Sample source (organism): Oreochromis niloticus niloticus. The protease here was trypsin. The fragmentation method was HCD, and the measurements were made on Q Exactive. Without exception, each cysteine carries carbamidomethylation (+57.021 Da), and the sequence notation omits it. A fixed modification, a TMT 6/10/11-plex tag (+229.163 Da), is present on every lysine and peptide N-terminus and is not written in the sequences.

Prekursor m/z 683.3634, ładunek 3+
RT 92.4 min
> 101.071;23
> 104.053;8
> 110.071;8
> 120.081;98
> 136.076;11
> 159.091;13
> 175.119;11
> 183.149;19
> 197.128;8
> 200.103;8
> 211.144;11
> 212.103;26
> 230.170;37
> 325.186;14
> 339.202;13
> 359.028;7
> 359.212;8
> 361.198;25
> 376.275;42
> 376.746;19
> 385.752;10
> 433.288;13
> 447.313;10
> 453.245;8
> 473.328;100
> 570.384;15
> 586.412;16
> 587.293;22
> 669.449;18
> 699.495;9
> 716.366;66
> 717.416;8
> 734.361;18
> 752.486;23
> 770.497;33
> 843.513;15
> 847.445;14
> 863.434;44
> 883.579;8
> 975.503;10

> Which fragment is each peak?
immonium Q at 101.071 | immonium F at 120.081 | immonium W at 159.091 | y1 at 175.119 | cleaved tag at 230.170 | int PLQ at 339.202 | b1 at 359.212 | y2 at 361.198 | y4 at 587.293 | b4 at 716.366 | y5 at 734.361 | y6 at 847.445 | b5 at 863.434 | y7 at 975.503

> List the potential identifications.
  ELEDFPLQLFPEWR 99%
Another precursor seems to contribute: LLGGVTIAQGGVLPNIQAVLLPK (4+), giving y1 at 376.275 | y2 at 473.328 | b4 at 570.384 | y3 at 586.412 | b5 at 669.449 | y4 at 699.495 | b6 at 770.497 | b7 at 883.579